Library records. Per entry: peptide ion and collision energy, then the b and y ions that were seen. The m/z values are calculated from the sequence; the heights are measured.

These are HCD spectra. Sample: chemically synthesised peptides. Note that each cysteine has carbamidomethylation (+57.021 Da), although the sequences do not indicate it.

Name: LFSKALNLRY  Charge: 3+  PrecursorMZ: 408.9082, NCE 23
<peaks>
964.557 (1) y(8)
877.525 (6) y(7)
774.451 (2) b(7)
749.430 (96) y(6)
678.393 (36) y(5)
660.408 (3) b(6)
565.309 (57) y(4)
556.317 (991) y(9)²⁺
547.324 (69) b(5)
522.322 (3) b(9)²⁺
482.782 (999) y(8)²⁺
476.287 (2) b(4)
451.266 (34) y(3)
439.266 (89) y(7)²⁺
387.729 (2) b(7)²⁺
375.219 (1) y(6)²⁺
348.192 (2) b(3)
339.700 (3) y(5)²⁺
338.182 (16) y(2)
330.708 (4) b(6)²⁺
283.158 (3) y(4)²⁺
274.166 (1) b(5)²⁺
261.160 (90) b(2)
226.137 (2) y(3)²⁺
182.081 (5) y(1)
</peaks>

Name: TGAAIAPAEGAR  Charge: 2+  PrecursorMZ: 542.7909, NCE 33
<peaks>
983.527 (9) y(11)
926.505 (27) y(10)
855.468 (136) y(9)
784.431 (271) y(8)
671.347 (619) y(7)
600.310 (650) y(6)
503.257 (27) y(5)
485.272 (21) b(6)
432.220 (16) y(4)
428.238 (1) y(9)²⁺
414.235 (99) b(5)
392.719 (3) y(8)²⁺
336.177 (53) y(7)²⁺
303.178 (149) y(3)
301.151 (782) b(4)
300.659 (190) y(6)²⁺
246.156 (6) y(2)
230.114 (999) b(3)
175.119 (79) y(1)
159.076 (506) b(2)
</peaks>

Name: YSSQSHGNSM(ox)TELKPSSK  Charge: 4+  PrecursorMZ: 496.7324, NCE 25
<peaks>
889.499 (9) y(8)
759.865 (29) y(14)²⁺
716.348 (20) y(13)²⁺
659.409 (13) y(6)
647.819 (44) y(12)²⁺
607.620 (999) y(17)³⁺
578.609 (700) y(16)³⁺
562.287 (9) y(10)²⁺
549.598 (24) y(15)³⁺
546.325 (17) y(5)
506.912 (42) y(14)³⁺
418.230 (31) y(4)
345.646 (9) b(6)²⁺
330.208 (23) y(6)²⁺
251.103 (143) b(2)
147.113 (15) y(1)
</peaks>

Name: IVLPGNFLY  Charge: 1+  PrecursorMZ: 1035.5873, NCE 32
<peaks>
854.513 (8) b(8)
823.435 (240) y(7)
741.429 (116) b(7)
710.351 (999) y(6)
594.361 (24) b(6)
556.277 (19) y(4)
480.318 (13) b(5)
442.234 (23) y(3)
423.297 (15) b(4)
326.244 (59) b(3)
295.165 (58) y(2)
213.160 (358) b(2)
182.081 (15) y(1)
</peaks>

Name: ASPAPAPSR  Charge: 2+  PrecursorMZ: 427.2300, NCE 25
<peaks>
695.383 (197) y(7)
598.331 (96) y(6)
527.294 (999) y(5)
391.711 (35) y(8)²⁺
359.204 (28) y(3)
348.195 (819) y(7)²⁺
327.166 (80) b(4)
299.669 (26) y(6)²⁺
264.150 (447) y(5)²⁺
256.129 (34) b(3)
175.119 (83) y(1)
159.076 (87) b(2)
</peaks>

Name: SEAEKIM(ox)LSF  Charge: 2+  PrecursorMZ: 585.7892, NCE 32
<peaks>
1083.539 (3) y(9)
1005.492 (32) b(9)
954.496 (230) y(8)
918.460 (95) b(8)
883.459 (68) y(7)
805.376 (208) b(7)
754.417 (78) y(6)
658.341 (135) b(6)
626.322 (18) y(5)
545.257 (47) b(5)
513.238 (45) y(4)
503.250 (28) b(9)²⁺
477.752 (2) y(8)²⁺
459.734 (20) b(8)²⁺
417.162 (93) b(4)
403.192 (121) b(7)²⁺
366.202 (26) y(3)
329.674 (2) b(6)²⁺
288.119 (158) b(3)
253.118 (497) y(2)
217.082 (999) b(2)
166.086 (549) y(1)
</peaks>

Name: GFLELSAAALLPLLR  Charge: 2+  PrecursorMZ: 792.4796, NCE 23
<peaks>
1137.735 (208) y(11)
1086.619 (227) b(11)
1024.651 (587) y(10)
973.535 (335) b(10)
937.619 (380) y(9)
866.582 (566) y(8)
860.451 (240) b(9)
795.545 (617) y(7)
789.414 (187) b(8)
724.508 (406) y(6)
718.377 (145) b(7)
611.424 (485) y(5)
560.308 (201) b(5)
498.340 (999) y(4)
447.224 (238) b(4)
318.181 (83) b(3)
</peaks>

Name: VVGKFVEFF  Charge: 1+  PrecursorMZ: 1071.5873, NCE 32
<peaks>
906.508 (168) b(8)
873.451 (125) y(7)
759.440 (354) b(7)
630.397 (482) b(6)
531.329 (999) b(5)
384.261 (257) b(4)
199.144 (172) b(2)
</peaks>

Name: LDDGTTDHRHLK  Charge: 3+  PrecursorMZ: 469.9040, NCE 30
<peaks>
1148.508 (9) b(10)
1064.560 (4) y(9)
906.490 (45) y(7)
805.443 (29) y(6)
690.416 (172) y(5)
647.810 (999) y(11)²⁺
631.300 (14) b(11)²⁺
590.297 (655) y(10)²⁺
574.758 (110) b(10)²⁺
553.357 (47) y(4)
532.783 (406) y(9)²⁺
504.273 (42) y(8)²⁺
453.749 (52) y(7)²⁺
397.256 (44) y(3)
345.712 (163) y(5)²⁺
344.145 (18) b(3)
260.197 (67) y(2)
229.118 (157) b(2)
147.113 (56) y(1)
</peaks>

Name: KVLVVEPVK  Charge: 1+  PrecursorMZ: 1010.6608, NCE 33
<peaks>
882.566 (76) y(8)
864.555 (150) b(8)
783.497 (175) y(7)
765.487 (87) b(7)
670.413 (199) y(6)
668.434 (999) b(6)
571.345 (500) y(5)
539.392 (403) b(5)
472.277 (395) y(4)
440.323 (519) b(4)
343.234 (844) y(3)
341.255 (214) b(3)
246.181 (88) y(2)
228.171 (120) b(2)
147.113 (164) y(1)
</peaks>

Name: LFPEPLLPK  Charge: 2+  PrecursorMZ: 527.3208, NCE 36
<peaks>
940.550 (6) y(8)
793.482 (445) y(7)
696.429 (116) y(6)
567.386 (999) y(5)
470.779 (16) y(8)²⁺
470.334 (23) y(4)
397.245 (343) y(7)²⁺
357.250 (167) y(3)
284.197 (101) y(5)²⁺
261.160 (119) b(2)
244.166 (734) y(2)
147.113 (72) y(1)
</peaks>

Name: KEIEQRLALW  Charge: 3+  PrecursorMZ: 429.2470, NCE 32
<peaks>
968.552 (535) b(8)
897.515 (70) b(7)
786.462 (119) y(6)
784.431 (93) b(6)
658.404 (50) y(5)
628.330 (28) b(5)
541.322 (188) b(9)²⁺
500.271 (47) b(4)
484.780 (959) b(8)²⁺
449.261 (405) b(7)²⁺
392.719 (418) b(6)²⁺
371.229 (128) b(3)
318.181 (113) y(2)
258.145 (132) b(2)
205.097 (999) y(1)
</peaks>

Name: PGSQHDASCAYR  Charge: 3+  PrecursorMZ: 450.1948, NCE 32
<peaks>
1107.464 (5) y(9)
979.405 (249) y(8)
842.346 (807) y(7)
780.327 (21) b(8)
727.319 (787) y(6)
693.295 (32) b(7)
656.282 (779) y(5)
626.262 (623) y(11)²⁺
622.258 (61) b(6)
597.751 (103) y(10)²⁺
569.250 (409) y(4)
554.235 (17) y(9)²⁺
507.231 (58) b(5)
490.206 (528) y(8)²⁺
470.683 (18) b(9)²⁺
409.219 (293) y(3)
390.667 (51) b(8)²⁺
370.172 (170) b(4)
347.151 (188) b(7)²⁺
338.182 (137) y(2)
328.645 (18) y(5)²⁺
311.633 (999) b(6)²⁺
285.129 (28) y(4)²⁺
254.119 (238) b(5)²⁺
242.114 (56) b(3)
175.119 (223) y(1)
155.081 (113) b(2)
</peaks>

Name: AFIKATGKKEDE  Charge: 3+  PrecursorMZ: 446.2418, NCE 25
<peaks>
1005.521 (9) y(9)
806.389 (21) y(7)
705.341 (20) y(6)
648.320 (7) y(5)
633.340 (267) y(11)²⁺
632.377 (4) b(6)
595.332 (146) b(11)²⁺
559.806 (999) y(10)²⁺
537.819 (23) b(10)²⁺
531.329 (6) b(5)
520.225 (24) y(4)
503.264 (322) y(9)²⁺
473.298 (10) b(9)²⁺
460.292 (8) b(4)
403.698 (10) y(7)²⁺
353.174 (11) y(6)²⁺
332.197 (12) b(3)
324.664 (5) y(5)²⁺
263.087 (16) y(2)
219.113 (153) b(2)
148.060 (279) y(1)
</peaks>